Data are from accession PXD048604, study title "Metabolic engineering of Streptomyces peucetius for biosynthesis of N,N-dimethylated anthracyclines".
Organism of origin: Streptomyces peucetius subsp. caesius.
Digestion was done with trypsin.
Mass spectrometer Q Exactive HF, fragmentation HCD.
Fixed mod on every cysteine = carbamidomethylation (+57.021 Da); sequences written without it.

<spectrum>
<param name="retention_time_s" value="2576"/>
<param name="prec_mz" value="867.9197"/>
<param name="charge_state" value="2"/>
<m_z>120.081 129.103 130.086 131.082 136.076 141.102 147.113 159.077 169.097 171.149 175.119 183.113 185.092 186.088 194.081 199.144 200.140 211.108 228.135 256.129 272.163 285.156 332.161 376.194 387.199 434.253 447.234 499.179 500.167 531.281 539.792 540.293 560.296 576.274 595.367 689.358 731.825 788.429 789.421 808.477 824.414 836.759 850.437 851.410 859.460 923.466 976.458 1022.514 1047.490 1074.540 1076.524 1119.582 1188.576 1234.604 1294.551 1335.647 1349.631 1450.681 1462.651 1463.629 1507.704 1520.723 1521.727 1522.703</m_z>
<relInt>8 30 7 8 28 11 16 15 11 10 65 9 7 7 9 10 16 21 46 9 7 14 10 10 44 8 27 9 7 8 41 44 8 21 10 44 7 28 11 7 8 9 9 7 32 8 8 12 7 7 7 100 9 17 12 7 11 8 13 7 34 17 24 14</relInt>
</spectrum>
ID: VQGTDDPYAVLEASNR
P(correct): 0.99
Mods: none; Molecular formula: C73H115N21O28; Error: +1.6 ppm; Bonds covered: 12 of 15
Marked peaks: 175.119: y1, 376.194: y3, 447.234: y4, 576.274: y5, 689.358: y6, 788.429: y7, 859.460: y8, 1119.582: y10, 560.296: y10++, 1234.604: y11, 1349.631: y12, 1450.681: y13, 1507.704: y14, 228.135: b2, 285.156: b3, 211.108: b2-NH3, 200.140: a2, 131.082: internal-GT-CO, 159.077: internal-GT, 186.088: internal-QG, 332.161: internal-PYA, 136.076: Y immonium